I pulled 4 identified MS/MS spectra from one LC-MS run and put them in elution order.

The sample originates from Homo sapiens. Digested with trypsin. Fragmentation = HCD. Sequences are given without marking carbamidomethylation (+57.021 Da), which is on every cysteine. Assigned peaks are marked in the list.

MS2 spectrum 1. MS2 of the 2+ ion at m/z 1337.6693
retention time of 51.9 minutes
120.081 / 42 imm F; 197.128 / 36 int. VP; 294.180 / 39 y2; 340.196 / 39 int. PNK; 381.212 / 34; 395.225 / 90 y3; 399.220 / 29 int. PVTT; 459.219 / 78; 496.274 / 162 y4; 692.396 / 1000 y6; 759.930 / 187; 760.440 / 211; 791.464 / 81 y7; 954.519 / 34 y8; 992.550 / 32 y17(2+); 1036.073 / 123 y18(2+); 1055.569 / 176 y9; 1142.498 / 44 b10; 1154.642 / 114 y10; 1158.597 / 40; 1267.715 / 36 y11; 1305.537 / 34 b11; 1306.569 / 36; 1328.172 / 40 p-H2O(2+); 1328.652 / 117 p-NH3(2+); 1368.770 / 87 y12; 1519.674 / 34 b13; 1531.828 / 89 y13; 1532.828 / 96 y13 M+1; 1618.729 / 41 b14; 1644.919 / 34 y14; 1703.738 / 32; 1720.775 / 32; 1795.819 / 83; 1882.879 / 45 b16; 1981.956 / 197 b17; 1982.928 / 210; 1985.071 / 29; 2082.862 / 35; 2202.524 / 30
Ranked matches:
1. NEDEDSPNKLYTLVTYVPVTTFK picked at isotope +1	0.90

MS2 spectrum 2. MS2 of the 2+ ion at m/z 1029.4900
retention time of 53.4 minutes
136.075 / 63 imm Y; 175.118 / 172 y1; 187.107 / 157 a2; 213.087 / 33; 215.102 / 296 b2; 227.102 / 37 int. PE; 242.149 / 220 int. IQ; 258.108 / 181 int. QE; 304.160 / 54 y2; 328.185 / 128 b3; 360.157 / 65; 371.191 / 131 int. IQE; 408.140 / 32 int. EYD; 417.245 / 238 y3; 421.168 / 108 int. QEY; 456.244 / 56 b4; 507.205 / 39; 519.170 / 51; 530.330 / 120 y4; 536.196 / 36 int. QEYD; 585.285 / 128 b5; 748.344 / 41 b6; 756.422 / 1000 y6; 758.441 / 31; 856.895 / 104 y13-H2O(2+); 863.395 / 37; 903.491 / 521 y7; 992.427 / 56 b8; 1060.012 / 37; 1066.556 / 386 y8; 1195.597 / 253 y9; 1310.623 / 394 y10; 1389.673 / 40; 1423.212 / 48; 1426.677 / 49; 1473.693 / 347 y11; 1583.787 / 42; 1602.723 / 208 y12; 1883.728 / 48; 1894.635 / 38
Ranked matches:
1. DVIQEYDEYFPEIIER	0.99

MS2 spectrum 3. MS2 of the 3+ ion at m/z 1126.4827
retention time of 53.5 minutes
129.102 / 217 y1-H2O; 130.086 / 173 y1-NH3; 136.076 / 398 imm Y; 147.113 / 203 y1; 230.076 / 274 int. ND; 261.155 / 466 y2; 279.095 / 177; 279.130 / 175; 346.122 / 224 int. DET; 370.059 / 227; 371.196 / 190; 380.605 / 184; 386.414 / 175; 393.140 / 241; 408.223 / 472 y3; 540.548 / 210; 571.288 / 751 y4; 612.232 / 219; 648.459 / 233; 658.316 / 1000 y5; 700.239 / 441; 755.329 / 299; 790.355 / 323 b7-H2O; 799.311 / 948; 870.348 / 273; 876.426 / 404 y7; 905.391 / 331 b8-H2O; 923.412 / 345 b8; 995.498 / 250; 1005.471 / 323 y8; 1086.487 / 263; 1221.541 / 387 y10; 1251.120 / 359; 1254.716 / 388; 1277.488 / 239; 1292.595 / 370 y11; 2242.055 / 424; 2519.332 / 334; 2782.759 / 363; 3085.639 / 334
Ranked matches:
1. VYDETTVDPNDEEVAYDEATDEFASYFNK picked at isotope +1	0.85

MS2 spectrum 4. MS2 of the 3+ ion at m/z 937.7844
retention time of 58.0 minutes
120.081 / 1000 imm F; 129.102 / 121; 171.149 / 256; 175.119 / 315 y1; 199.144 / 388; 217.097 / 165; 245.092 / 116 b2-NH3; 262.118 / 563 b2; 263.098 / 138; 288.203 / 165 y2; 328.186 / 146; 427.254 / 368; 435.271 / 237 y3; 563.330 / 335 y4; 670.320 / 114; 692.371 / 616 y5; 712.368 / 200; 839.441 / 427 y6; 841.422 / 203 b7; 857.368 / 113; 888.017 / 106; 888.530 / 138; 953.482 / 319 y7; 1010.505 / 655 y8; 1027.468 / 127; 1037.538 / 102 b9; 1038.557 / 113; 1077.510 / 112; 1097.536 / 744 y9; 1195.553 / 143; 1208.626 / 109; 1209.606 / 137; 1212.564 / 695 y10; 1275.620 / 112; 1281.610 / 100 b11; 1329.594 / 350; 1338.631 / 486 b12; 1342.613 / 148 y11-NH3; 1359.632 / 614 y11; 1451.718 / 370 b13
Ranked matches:
1. FNLDLTHPVEDGIFDSGNFEQFLR picked at isotope +1	0.90